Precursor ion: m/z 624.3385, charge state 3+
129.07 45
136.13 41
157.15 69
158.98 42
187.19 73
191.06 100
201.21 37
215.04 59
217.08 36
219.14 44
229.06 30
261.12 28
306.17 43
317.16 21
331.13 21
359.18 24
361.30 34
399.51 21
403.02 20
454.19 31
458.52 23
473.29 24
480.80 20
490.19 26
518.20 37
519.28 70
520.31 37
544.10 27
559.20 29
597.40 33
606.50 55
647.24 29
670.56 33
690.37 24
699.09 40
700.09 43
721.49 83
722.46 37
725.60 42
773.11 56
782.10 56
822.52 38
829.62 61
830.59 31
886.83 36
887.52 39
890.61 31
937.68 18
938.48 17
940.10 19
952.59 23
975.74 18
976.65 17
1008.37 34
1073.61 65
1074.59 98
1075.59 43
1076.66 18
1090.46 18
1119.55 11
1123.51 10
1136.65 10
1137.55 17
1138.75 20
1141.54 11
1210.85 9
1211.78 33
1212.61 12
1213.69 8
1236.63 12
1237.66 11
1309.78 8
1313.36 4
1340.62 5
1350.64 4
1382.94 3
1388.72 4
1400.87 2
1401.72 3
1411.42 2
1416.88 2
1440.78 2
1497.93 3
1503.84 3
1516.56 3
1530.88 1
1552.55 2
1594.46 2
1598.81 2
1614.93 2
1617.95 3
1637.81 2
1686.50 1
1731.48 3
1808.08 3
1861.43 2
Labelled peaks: 519.28 = y5; 317.16 = y6++; 1073.61 = y11; 1210.85 = y12; 1309.78 = y13; 699.09 = y14++; 886.83 = y17++; 215.04 = b2; 331.13 = b6++; 399.51 = b7++; 157.15 = y1-H2O; 187.19 = a2; 490.19 = b9-H2O++ or b9-NH3++; 690.37 = y14-NH3++ or y14-H2O++
Likeliest peptide: VDLFSVHPTSGVISLSGR, probability 98%
Modifications: none
Molecular formula: C83H135N23O26
Error: -0.6 ppm
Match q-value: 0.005
Source protein: Protocadherin Fat 3 (Fat3, Q8BNA6)
Protein positions: 200-217
Organism: Mus musculus
Measured neutral mass: 1869.994 Da

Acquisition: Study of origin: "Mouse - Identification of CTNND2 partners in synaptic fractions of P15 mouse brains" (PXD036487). Organism: Mus musculus. Sample details: strain: Swiss; material: brain synaptic membrane fraction; time: postnatal day 15. Proteolysis: trypsin. The peptide ions were fragmented by HCD; the mass spectrometer was Orbitrap Fusion. Fragments were measured at unit resolution, so match them within 0.5 m/z.